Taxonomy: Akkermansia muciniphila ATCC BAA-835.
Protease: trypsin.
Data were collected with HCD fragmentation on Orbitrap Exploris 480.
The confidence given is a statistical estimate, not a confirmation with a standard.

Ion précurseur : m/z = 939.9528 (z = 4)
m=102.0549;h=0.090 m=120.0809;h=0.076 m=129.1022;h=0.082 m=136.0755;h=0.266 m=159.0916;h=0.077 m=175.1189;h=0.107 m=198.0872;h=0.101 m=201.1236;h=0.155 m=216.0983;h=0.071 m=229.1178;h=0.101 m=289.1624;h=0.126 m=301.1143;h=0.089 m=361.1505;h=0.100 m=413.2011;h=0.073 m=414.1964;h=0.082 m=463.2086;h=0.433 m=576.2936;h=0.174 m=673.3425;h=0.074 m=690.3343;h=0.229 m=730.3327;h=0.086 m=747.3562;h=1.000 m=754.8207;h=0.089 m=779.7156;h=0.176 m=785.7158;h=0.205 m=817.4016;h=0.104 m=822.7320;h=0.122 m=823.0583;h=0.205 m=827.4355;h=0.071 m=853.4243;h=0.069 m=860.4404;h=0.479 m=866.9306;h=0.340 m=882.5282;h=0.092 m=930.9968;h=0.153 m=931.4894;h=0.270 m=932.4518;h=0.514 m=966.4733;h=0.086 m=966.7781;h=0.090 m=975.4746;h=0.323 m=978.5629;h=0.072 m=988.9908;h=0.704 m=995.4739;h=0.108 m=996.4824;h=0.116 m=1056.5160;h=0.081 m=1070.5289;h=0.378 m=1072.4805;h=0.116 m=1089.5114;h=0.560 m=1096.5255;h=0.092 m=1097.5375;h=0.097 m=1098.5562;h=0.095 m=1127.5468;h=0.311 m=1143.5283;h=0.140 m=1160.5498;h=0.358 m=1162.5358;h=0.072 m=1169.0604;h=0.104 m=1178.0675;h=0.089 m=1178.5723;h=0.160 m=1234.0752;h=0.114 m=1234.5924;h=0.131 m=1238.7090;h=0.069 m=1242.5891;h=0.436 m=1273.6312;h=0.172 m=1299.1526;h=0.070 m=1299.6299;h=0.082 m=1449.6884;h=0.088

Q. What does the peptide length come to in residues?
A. 33 residues.

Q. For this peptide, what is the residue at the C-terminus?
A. Arginine (R)

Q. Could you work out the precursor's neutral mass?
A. (m/z − 1.00728) × 4 = 3755.782 Da.

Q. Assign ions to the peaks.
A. 175.1189 -> y1 +R, 289.1624 -> y2 +N, 463.2086 -> y3 +C(pam), 576.2936 -> y4 +L, 690.3343 -> y5 +N, 747.3562 -> y6 +G, 860.4404 -> y7 +L, 975.4746 -> y8 +D, 1089.5114 -> y9 +N, 1160.5498 -> y10 +A, 1273.6312 -> y11 +L, 229.1178 -> b2 +DI, 817.4016 -> b15++, 866.9306 -> b16++ +V, 932.4518 -> b17++ +M, 988.9908 -> b18++ +L, 1070.5289 -> b19++ +Y, 1127.5468 -> b20++ +N, 1178.0675 -> b21++ +T, 785.7158 -> b21+++, 1242.5891 -> b22++ +E, 966.4733 -> b26+++, 730.3327 -> y6-NH3, 1072.4805 -> y9-NH3, 1143.5283 -> y10-NH3, 413.2011 -> b4-H2O, 1169.0604 -> b21-H2O++, 1234.0752 -> b22-NH3++, 201.1236 -> a2, 198.0872 -> NT-H2O internal, 216.0983 -> NT internal, 301.1143 -> DAN internal, 414.1964 -> LAND internal, 102.0549 -> imm. E, 120.0809 -> imm. F, 136.0755 -> imm. Y, 1178.5723 -> b21++ isotope

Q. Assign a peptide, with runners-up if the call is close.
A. DITTGKDANFDADRLVMLYNTELANDLGNLC(pam)NR
Reliability: 90%

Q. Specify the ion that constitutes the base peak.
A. The peak at m/z 747.3562 belongs to y6, i.e. the last 6 residues (GNLCNR), charge 1+.